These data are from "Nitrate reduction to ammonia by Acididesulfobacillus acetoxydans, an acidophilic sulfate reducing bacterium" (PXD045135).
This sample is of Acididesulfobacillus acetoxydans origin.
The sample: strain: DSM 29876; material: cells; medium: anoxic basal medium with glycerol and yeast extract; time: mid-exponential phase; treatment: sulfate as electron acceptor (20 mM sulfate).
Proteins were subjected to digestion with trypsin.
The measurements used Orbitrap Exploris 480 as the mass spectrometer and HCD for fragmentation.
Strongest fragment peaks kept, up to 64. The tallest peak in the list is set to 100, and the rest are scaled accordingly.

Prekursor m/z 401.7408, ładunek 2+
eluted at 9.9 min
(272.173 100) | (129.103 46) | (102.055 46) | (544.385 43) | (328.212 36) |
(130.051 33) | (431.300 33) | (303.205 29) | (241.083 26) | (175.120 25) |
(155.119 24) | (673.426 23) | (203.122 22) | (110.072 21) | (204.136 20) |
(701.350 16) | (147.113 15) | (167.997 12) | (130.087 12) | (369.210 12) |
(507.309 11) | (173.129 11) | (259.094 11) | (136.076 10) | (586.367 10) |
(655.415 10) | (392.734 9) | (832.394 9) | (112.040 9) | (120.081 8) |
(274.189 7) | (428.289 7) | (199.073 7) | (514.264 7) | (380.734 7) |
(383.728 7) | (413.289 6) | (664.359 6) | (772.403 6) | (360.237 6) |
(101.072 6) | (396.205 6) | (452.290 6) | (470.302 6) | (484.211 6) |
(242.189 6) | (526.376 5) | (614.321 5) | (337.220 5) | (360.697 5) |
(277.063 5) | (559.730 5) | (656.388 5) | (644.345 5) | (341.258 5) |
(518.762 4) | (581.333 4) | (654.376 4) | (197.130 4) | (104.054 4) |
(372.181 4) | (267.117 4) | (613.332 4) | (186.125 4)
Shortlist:
1. [+42.0106]-SEIKVGK, 99%
Molecular formula: C35H63N9O12
Monoisotopic mass: 801.4596 Da
Matched intensity: 49%
Bond coverage: 6 of 6
From protein: Small ribosomal subunit protein bS21 (rpsU, A0A8S0W5U5)
Protein positions: 2-8
Ions assigned: 147.113: y1 | 204.136: y2 | 303.205: y3 | 431.300: y4 | 544.385: y5 | 673.426: y6 | 337.220: y6++ | 130.051: b1 | 259.094: b2 | 372.181: b3 | 129.103: y1-H2O | 130.087: y1-NH3 | 186.125: y2-H2O | 413.289: y4-H2O | 655.415: y6-H2O | 328.212: y6-H2O++ | 241.083: b2-H2O | 581.333: b5-H2O | 102.055: a1 | 392.734: precursor-H2O++ | 242.189: int. IK | 341.258: int. IKV | 470.302: int. EIKV